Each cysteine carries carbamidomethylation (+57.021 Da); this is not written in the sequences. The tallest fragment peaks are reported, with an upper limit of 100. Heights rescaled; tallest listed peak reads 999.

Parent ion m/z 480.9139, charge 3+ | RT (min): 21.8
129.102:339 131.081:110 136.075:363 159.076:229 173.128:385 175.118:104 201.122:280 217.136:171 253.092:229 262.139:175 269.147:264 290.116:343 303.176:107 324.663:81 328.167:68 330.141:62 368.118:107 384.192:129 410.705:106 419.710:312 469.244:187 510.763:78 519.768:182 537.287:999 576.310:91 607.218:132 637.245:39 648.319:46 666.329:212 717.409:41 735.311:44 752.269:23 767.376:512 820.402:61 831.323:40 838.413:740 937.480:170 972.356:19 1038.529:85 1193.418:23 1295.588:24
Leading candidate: TGMLTVATEPHQR
Match confidence: almost certain, 99%
Modifications: none
Molecular formula: C60H101N19O20S
Theoretical neutral mass: 1439.7191 Da
Precursor mass error: +0.5 ppm
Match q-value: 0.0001
Measured neutral mass: 1439.720 Da
Peak annotations: y(1) +R at 175.118 | y(2) +Q at 303.176 | y(4) +PH at 537.287 | y(4) 2+ at 269.147 | y(5) +E at 666.329 | y(6) +T at 767.376 | y(6) 2+ at 384.192 | y(7) +A at 838.413 | y(7) 2+ at 419.710 | y(8) +V at 937.480 | y(8) 2+ at 469.244 | y(9) +T at 1038.529 | y(9) 2+ at 519.768 | y(10) 2+ +L at 576.310 | b(2) +TG at 159.076 | b(3) +M at 290.116 | y(5)-H2O at 648.319 | y(5)-H2O 2+ at 324.663 | y(7)-H2O at 820.402 | y(7)-H2O 2+ at 410.705 | y(9)-H2O 2+ at 510.763 | a(2) at 131.081 | internal-TV-CO at 173.128 | internal-TV at 201.122

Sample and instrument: Source organism: Mycolicibacterium smegmatis. The sample: material: cells; genotype: ApeB-FLAG; treatment: anhydrotetracycline induction; dose: 10 ng/mL anhydrotetracycline; time: stationary phase (24 h); medium: Middlebrook 7H9 with 0.2% glycerol and 0.05% Tween 80; extract: anti-FLAG immunoprecipitation eluate. Protein cleavage by trypsin. Mass spectrometer Orbitrap Fusion Lumos, fragmentation HCD.